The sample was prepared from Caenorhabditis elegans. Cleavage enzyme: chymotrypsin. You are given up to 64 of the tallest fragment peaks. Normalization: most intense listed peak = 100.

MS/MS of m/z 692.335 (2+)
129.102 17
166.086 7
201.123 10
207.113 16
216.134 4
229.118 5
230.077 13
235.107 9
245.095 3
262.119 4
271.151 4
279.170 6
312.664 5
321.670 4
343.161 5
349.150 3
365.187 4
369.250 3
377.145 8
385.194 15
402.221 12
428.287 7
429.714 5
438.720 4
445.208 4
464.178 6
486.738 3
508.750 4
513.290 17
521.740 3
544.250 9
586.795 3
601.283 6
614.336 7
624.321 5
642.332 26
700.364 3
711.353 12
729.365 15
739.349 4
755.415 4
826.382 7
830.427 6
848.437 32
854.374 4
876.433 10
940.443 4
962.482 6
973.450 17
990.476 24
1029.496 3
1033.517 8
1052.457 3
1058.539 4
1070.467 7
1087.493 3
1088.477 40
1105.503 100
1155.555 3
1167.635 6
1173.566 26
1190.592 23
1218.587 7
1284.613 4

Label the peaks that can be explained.
  166.086 y1
  201.123 int DL-CO
  207.113 int SF-CO
  229.118 int DL
  230.077 int ND
  235.107 int SF
  262.119 int FN
  271.151 b2
  279.170 y2
  312.664 b5-H2O++
  321.670 b5++
  343.161 int NDL
  349.150 int SFN
  365.187 b6++
  377.145 int FND
  385.194 b3
  429.714 b7-H2O++
  438.720 b7++
  464.178 int SFND
  486.738 b8-H2O++
  513.290 b4
  544.250 b9-H2O++
  601.283 b10-NH3++
  614.336 a5
  624.321 b5-H2O
  642.332 b5
  711.353 b6-H2O
  729.365 b6
  848.437 a7
  876.433 b7
  962.482 a8
  973.450 b8-NH3
  990.476 b8
  1087.493 b9-H2O
  1088.477 b9-NH3
  1105.503 b9
  1190.592 a10
  1218.587 b10

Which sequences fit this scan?
#1 RNNKESFNDLF - very high

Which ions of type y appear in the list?
y1 and y2.

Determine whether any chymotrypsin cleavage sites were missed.
Yes; the enzyme missed 2, after F7 and L10.

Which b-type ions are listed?
b2, b3, b4, b5, b6, b7, b8, b9 and b10.

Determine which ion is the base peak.
At m/z 1105.503: b9, corresponding to the first 9 residues (RNNKESFND), charge 1+.